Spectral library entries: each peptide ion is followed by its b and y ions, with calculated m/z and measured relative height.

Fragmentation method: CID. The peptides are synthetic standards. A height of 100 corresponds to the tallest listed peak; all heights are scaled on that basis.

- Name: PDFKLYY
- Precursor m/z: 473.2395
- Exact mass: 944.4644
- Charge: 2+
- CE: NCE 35
848.419|41 (y6)
764.398|79 (b6)
733.392|83 (y5)
601.334|20 (b5)
586.324|10 (y4)
488.250|14 (b4)
458.229|16 (y3)
424.713|3 (y6 2+)
382.703|100 (b6 2+)
367.200|5 (y5 2+)
360.155|18 (b3)
345.145|34 (y2)
301.171|2 (b5 2+)
244.629|3 (b4 2+)
213.087|34 (b2)
182.081|41 (y1)

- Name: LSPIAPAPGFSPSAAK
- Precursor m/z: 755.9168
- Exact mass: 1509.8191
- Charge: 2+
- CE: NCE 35
1100.573|12 (y12)
1038.562|2 (b11)
1029.536|87 (y11)
951.530|2 (b10)
932.484|2 (y10)
861.446|14 (y9)
747.440|6 (b8)
699.375|3 (y15 2+)
655.859|100 (y14 2+)
650.387|7 (b7)
560.304|2 (y6)
550.790|5 (y12 2+)
515.272|2 (y11 2+)
482.297|24 (b5)
473.272|1 (y5)
411.260|2 (b4)
298.176|1 (b3)

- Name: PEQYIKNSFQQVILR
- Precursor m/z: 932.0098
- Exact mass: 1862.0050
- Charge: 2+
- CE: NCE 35
1688.901|12 (b14)
1575.817|9 (b13)
1508.858|12 (y12)
1462.733|6 (b12)
1345.795|27 (y11)
1235.605|6 (b10)
1232.711|85 (y10)
1107.547|6 (b9)
1104.616|100 (y9)
990.573|39 (y8)
960.479|9 (b8)
903.541|94 (y7)
883.483|27 (y14 2+)
873.446|9 (b7)
844.954|18 (b14 2+)
818.962|24 (y13 2+)
788.412|9 (b13 2+)
759.404|18 (b6)
756.473|15 (y6)
754.933|9 (y12 2+)
731.870|9 (b12 2+)
682.336|6 (b11 2+)
673.401|9 (y11 2+)
631.309|18 (b5)
628.414|12 (y5)
618.306|6 (b10 2+)
616.859|6 (y10 2+)
518.225|27 (b4)
500.355|6 (y4)
495.790|3 (y8 2+)
452.274|3 (y7 2+)
401.287|12 (y3)
355.161|21 (b3)
288.203|6 (y2)

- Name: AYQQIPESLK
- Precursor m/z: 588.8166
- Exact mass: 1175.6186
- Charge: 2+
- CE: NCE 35
1030.520|4 (b9)
942.525|12 (y8)
917.436|1 (b8)
830.404|2 (b7)
814.467|36 (y7)
701.362|1 (b6)
686.408|24 (y6)
604.309|47 (b5)
573.324|100 (y5)
553.298|6 (y9 2+)
491.225|12 (b4)
476.271|3 (y4)
471.766|52 (y8 2+)
407.737|2 (y7 2+)
363.166|11 (b3)
347.229|4 (y3)
235.108|6 (b2)

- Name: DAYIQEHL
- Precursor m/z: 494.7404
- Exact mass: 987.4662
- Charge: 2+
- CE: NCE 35
857.379|6 (b7)
802.409|73 (y6)
720.320|3 (b6)
639.346|100 (y5)
591.277|6 (b5)
526.262|72 (y4)
463.219|42 (b4)
437.227|37 (y7 2+)
429.193|19 (b7 2+)
401.708|84 (y6 2+)
398.203|21 (y3)
350.135|60 (b3)
320.177|1 (y5 2+)
269.161|5 (y2)
187.071|21 (b2)